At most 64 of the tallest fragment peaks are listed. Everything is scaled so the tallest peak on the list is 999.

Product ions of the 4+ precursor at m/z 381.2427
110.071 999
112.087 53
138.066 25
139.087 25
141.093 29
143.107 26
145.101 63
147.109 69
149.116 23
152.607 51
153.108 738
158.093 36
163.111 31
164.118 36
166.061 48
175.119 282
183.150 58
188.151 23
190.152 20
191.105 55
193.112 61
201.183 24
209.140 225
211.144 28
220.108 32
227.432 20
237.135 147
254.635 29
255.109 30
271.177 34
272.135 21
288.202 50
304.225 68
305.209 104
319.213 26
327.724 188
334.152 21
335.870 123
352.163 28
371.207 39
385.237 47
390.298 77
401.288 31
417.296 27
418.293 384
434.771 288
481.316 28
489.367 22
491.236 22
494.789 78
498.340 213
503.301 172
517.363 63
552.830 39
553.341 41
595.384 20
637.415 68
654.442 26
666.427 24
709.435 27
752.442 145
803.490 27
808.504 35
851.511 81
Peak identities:
* 175.119 = y1
* 288.202 = y2
* 401.288 = y3
* 498.340 = y4
* 654.442 = y5
* 327.724 = y5(2+)
* 385.237 = y6(2+)
* 503.301 = y8(2+)
* 335.870 = y8(3+)
* 552.830 = y9(2+)
* 418.293 = b1
* 517.363 = b2
* 158.093 = y1-17
* 271.177 = y2-17
* 481.316 = y4-17
* 637.415 = y5-17
* 319.213 = y5-17(2+)
* 752.442 = y6-17
* 851.511 = y7-17
* 494.789 = y8-17(2+)
* 390.298 = a1
* 489.367 = a2
* 183.150 = internal-PI-28
* 209.140 = internal-VH-28
* 211.144 = internal-PI
* 237.135 = internal-VH
* 272.135 = internal-DR
* 352.163 = internal-HVD
* 371.207 = internal-VDR
* 110.071 = imm. H
* 112.087 = imm. R-17
Sequence: [+304.2054]-LVHVDRPILR
Confidence: firm, 99%
Modified residues: an iTRAQ 8-plex tag on the N-terminus | Molecular formula: C62[13C]7H120N21[15N]O16 | Intensity explained: 64% | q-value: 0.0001 | Residues the ladder does not order: H3-V4

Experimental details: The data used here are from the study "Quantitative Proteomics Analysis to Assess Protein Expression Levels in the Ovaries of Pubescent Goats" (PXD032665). Organism of origin: Capra hircus. Sample details: strain: Anhui white goat; material: ovary; itraq mix: prepubertal and pubertal ovaries. Proteins were proteolysed with trypsin. The mass spectrometer used for acquisition was Q Exactive HF.